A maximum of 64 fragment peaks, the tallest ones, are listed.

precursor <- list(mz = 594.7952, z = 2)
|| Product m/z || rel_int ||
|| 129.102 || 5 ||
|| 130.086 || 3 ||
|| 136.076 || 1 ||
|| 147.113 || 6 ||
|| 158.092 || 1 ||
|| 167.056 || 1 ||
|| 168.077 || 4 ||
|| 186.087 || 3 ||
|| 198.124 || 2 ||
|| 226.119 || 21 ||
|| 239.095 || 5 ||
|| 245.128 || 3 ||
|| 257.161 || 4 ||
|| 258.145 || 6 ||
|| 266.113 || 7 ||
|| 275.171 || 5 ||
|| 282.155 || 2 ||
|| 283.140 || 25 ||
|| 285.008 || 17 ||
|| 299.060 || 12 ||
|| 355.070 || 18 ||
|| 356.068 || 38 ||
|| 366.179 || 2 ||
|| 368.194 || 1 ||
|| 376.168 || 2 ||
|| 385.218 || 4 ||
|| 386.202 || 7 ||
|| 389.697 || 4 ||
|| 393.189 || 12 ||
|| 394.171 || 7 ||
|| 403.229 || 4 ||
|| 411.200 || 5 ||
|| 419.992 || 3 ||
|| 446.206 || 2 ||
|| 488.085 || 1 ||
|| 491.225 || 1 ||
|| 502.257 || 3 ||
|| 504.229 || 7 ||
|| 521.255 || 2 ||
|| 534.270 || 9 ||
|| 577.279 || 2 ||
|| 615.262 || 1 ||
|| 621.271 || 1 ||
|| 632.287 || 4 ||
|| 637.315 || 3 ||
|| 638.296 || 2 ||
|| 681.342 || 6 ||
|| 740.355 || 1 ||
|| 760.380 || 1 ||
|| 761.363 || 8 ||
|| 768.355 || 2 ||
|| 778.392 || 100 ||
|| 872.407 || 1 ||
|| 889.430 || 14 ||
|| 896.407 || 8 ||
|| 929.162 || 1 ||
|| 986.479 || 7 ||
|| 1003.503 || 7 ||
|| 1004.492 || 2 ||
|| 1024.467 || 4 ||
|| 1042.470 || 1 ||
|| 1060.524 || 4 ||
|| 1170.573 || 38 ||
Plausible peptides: {"QGPQPFMQQK": "99%"}
Modifications: none
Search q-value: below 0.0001
Protein match: BAG domain-containing protein Samui isoform X1 (LOC113494748, A0A7E5VL35)
Position in protein: 288-297
Species: Trichoplusia ni
Stretches of unproven order: none
Fragment assignments: 129.102 [y1-H2O], 130.086 [y1-NH3], 147.113 [y1], 158.092 [a2], 168.077 [b2-H2O], 186.087 [b2], 198.124 [int. PQ-CO], 226.119 [int. PQ], 245.128 [int. PF], 257.161 [y2-H2O], 258.145 [y2-NH3], 266.113 [b3-NH3], 275.171 [y2], 283.140 [b3], 376.168 [int. PFM], 385.218 [y3-H2O], 386.202 [y3-NH3], 389.697 [y6++], 393.189 [b4-H2O], 394.171 [b4-NH3], 403.229 [y3], 411.200 [b4], 491.225 [b5-NH3], 502.257 [y8++], 504.229 [int. QPFM], 534.270 [y4], 632.287 [int. PFMQQ], 637.315 [b6-H2O], 638.296 [b6-NH3], 681.342 [y5], 761.363 [y6-NH3], 768.355 [b7-H2O], 778.392 [y6], 889.430 [y7-NH3], 896.407 [b8-H2O], 986.479 [y8-NH3], 1003.503 [y8], 1024.467 [b9-H2O], 1042.470 [b9], 1060.524 [y9]

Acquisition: Species in the dataset: Spodoptera frugiperda and Trichoplusia ni. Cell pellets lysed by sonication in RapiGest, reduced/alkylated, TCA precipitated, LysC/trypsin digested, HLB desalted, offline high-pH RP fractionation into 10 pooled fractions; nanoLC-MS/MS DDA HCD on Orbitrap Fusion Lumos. Experimental condition: strain: High Five; material: cells; extract: tryptic peptides, high pH reversed-phase prefractionated; method: MaxQuant Andromeda peak list, HCD FTMS. Digestion enzyme: trypsin. Fragment m/z values are singly charged equivalents where a charge could be assigned, and as recorded otherwise.